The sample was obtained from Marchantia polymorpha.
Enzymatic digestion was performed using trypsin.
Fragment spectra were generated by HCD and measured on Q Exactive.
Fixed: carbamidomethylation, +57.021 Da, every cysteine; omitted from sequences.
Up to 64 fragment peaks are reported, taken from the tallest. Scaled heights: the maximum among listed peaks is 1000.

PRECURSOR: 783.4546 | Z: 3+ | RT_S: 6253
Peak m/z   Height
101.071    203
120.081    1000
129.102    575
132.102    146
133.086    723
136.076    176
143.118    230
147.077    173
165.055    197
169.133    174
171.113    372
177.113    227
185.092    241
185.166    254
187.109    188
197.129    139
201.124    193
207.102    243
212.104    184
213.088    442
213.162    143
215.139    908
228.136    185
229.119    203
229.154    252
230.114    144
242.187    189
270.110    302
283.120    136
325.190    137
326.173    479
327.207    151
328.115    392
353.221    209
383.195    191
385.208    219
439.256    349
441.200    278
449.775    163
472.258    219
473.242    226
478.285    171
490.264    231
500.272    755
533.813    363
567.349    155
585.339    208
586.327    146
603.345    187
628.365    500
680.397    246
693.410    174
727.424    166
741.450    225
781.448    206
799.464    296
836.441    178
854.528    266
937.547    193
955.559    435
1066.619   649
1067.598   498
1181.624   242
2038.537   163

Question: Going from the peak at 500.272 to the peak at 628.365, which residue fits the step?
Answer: Peak-to-peak difference 128.093; matches lysine (K), residue mass 128.095.

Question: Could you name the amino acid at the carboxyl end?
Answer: That is valine (V).

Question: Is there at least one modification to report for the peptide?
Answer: None.

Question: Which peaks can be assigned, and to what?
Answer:
- y5, 500.272
- y6 +K, 628.365
- y7 +L, 741.450
- y8 +I, 854.528
- y10 +PD, 1066.619
- y10^2, 533.813
- y11 +D, 1181.624
- b2 +QT, 230.114
- b4 +IF, 490.264
- b5 +L, 603.345
- b7 +PV, 799.464
- b9 +VG, 955.559
- y4-H2O, 385.208
- b2-H2O, 212.104
- b2-NH3, 213.088
- b3-H2O, 325.190
- b3-NH3, 326.173
- b4-H2O, 472.258
- b4-NH3, 473.242
- b5-H2O, 585.339
- b5-NH3, 586.327
- b7-H2O, 781.448
- b9-H2O, 937.547
- a1, 101.071
- int(GL-CO), 143.118
- int(PV-CO), 169.133
- int(GL), 171.113
- int(PV), 197.129
- int(DI-CO), 201.124
- int(TI), 215.139
- int(DI), 229.119
- int(LK), 242.187
- int(PGD), 270.110
- int(DPD), 328.115
- int(PGDL), 383.195
- int(PDIL), 439.256
- int(DPDI), 441.200
- int(PDILK), 567.349
- imm. F, 120.081

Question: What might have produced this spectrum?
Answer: QTIFLPVVGLVDPDILKPGDLV [near certain, 99%]

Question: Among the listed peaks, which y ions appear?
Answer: y5, y6, y7, y8, y10 and y11.

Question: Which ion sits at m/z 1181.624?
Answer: That's y11 at m/z 1181.624, in other words the last 11 residues (DPDILKPGDLV), charge 1+.

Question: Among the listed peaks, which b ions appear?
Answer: b2, b4, b5, b7 and b9.